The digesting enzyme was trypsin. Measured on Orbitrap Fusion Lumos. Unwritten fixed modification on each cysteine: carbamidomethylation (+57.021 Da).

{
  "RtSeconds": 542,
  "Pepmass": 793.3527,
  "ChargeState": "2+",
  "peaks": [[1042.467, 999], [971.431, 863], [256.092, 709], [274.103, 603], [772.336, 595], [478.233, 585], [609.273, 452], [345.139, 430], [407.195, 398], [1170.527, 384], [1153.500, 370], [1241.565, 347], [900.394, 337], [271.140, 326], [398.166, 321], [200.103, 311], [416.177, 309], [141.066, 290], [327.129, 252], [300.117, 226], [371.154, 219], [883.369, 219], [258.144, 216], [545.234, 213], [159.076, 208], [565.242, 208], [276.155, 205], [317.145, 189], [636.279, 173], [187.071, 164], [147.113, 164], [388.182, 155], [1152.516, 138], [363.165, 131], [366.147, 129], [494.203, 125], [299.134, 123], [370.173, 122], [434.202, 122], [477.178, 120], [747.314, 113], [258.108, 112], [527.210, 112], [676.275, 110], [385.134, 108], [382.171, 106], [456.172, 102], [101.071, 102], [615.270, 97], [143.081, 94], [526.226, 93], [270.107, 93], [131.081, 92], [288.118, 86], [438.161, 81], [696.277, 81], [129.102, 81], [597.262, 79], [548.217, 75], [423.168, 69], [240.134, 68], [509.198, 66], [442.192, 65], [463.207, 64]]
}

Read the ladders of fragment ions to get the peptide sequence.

The precursor is at m/z 793.3527, its charge is 2+, and its neutral mass is 1584.691 Da.

y ladder, read from the C-terminal end, beginning with water plus a proton (19.018):
y1 147.113: +128.095 = K
y2 276.155: +129.042 = E
y3 407.195: +131.040 = M
y4 478.233: +71.038 = A
y5 609.273: +131.040 = M
y6 772.336: +163.063 = Y
y7 900.394: +128.058 = Q
y8 971.431: +71.037 = A
y9 1042.467: +71.036 = A
y10 1170.527: +128.060 = Q
y11 1241.565: +71.038 = A
Gap from the last y ion to MH+: 344.13 = an unread stretch

b series, read from the N-terminus, starting from a proton (1.007):
b2 159.076: +158.069 = possibly A + S, or G + T (order not shown)
b3 274.103: +115.027 = D
b4 345.139: +71.036 = A
b5 416.177: +71.038 = A
b7 615.270: +199.093 = possibly A + Q (order not shown)

That gives {158.069}DAAQAAQYMAMEK; these steps do not settle the rest.

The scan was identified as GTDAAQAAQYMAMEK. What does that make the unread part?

158.069: GT, 158.069 by calculation
Total: 1584.691 Da calculated, 1584.691 Da from the precursor.

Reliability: 99%
Fragment assignments: Q immonium at 101.071, y1-H2O at 129.102, a2 at 131.081, b2-H2O at 141.066, int(AA) at 143.081, y1 at 147.113, b2 at 159.076, int(DA) at 187.071, int(AQ) at 200.103, b3-H2O at 256.092, int(DAA) at 258.108, y2-H2O at 258.144, int(TDA-H2O) at 270.107, int(AAQ) at 271.140, b3 at 274.103, y2 at 276.155, int(TDA) at 288.118, a4 at 317.145, b4-H2O at 327.129, b4 at 345.139, int(AQY) at 363.165, int(YMA) at 366.147, a5 at 388.182, b5-H2O at 398.166, y3 at 407.195, b5 at 416.177, int(QYM) at 423.168, int(AAQY) at 434.202, y7-NH3++ at 442.192, y4 at 478.233, int(AQYM) at 494.203, b6-H2O at 526.226, b6-NH3 at 527.210, b7-H2O at 597.262, y5 at 609.273, b7 at 615.270, y6 at 772.336, y7-NH3 at 883.369, y7 at 900.394, y8 at 971.431, y9 at 1042.467, y10-H2O at 1152.516, y10-NH3 at 1153.500, y10 at 1170.527, y11 at 1241.565